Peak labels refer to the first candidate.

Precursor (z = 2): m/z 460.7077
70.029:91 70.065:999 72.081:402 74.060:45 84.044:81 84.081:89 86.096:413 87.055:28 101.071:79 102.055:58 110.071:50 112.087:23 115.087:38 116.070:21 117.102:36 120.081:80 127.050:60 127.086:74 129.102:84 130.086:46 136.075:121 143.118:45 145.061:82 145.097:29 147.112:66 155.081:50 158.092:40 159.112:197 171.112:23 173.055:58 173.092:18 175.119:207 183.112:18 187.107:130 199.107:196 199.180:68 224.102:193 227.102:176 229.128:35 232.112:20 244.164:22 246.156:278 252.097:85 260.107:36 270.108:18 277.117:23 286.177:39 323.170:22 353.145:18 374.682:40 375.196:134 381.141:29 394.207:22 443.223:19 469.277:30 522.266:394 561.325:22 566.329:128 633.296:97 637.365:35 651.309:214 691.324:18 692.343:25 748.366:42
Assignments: y1 +R at 175.119, y2 +A at 246.156, y3 +E at 375.196, y4 +F at 522.266, y5 +E at 651.309, y6 +P at 748.366, y6 2+ at 374.682, b2 +N[Deamidated]G at 173.055, b3 +P at 270.108, y1-NH3 at 158.092, y2-NH3 at 229.128, y5-H2O at 633.296, b3-H2O at 252.097, b4-H2O at 381.141, a2 at 145.061, int GP-CO at 127.086, int GP at 155.081, int PE-CO at 199.107, int PE at 227.102, int EF at 277.117, Imm-P at 70.065, Imm-E-H2O at 84.044, Imm-E at 102.055, Imm-R-NH3 at 112.087, Imm-F at 120.081
Sequence: N[Deamidated]GPEFEAR
Conf.: almost certain, 98%
Modifications: deamidation on N1; Elemental formula: C39H57N11O15; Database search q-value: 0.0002; Protein's organism: Homo sapiens; Neutral mass: 919.401 Da; Order taken from the database: N1-G2

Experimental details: Organisms in this study: Caenorhabditis elegans and Homo sapiens. Protease used: trypsin. MS/MS on Q Exactive HF, fragmentation by HCD.